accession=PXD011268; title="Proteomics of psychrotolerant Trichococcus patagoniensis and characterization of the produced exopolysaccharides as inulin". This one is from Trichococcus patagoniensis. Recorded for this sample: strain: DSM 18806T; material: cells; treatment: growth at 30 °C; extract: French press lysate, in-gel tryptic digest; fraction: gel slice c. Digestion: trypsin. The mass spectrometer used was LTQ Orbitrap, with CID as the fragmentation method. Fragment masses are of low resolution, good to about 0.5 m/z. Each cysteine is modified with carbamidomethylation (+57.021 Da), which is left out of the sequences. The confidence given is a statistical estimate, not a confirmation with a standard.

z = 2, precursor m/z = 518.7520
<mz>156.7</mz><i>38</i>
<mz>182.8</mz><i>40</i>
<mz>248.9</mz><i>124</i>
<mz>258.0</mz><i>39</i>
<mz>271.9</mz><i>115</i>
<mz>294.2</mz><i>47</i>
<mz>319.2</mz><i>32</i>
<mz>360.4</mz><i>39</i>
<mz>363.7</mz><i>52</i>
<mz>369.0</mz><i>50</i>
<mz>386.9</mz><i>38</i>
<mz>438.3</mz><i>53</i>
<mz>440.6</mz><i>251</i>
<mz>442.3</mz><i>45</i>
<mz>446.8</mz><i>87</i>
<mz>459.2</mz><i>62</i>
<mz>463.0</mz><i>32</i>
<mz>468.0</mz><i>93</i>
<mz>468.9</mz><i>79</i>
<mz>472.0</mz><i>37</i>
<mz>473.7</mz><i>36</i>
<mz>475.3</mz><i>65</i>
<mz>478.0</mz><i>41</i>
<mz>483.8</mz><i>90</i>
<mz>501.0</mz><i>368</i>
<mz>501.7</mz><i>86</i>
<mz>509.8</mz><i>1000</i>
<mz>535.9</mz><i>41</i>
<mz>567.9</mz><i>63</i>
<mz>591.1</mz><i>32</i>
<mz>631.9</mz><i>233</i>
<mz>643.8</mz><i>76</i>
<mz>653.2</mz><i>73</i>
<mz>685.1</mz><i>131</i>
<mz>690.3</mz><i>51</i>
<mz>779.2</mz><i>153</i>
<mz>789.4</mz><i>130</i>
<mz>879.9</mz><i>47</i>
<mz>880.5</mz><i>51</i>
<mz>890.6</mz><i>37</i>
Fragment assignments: 631.9 [y4] | 779.2 [y5 +F] | 440.6 [y6++ +T] | 258.0 [b3 +GVT] | 567.9 [b5 +FY] | 386.9 [b4-H2O] | 509.8 [prec-H2O++]
Hits: {"GVTFYFM[+15.9949]R": "95%"}
Modifications: oxidation on M7 | Chemical formula: C49H69N11O12S | Theoretical neutral mass: 1035.4848 Da | Intensity explained: 43% | Bond coverage: 4 of 7 | Taxon: Trichococcus patagoniensis | Measured neutral mass: 1035.489 Da | Order taken from the database: G1-V2, F6-R8